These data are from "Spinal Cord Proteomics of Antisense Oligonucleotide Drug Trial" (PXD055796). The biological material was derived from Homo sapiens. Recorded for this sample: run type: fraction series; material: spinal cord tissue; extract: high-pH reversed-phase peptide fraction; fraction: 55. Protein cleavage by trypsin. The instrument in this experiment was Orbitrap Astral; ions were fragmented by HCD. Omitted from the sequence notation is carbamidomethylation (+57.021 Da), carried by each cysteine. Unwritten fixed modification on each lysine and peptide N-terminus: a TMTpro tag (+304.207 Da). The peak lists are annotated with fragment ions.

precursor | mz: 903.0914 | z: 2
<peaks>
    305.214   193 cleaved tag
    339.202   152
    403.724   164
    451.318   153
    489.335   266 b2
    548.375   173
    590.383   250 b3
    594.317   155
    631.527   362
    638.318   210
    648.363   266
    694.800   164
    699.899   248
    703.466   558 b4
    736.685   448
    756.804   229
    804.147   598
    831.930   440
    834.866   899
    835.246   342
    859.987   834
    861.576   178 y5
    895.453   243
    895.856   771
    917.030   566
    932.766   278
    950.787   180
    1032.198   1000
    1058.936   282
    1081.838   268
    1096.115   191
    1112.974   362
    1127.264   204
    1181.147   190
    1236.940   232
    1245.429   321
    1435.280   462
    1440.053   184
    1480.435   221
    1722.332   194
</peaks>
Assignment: ALTLIAGSPLKI - weak
Neutral mass: 1804.168 Da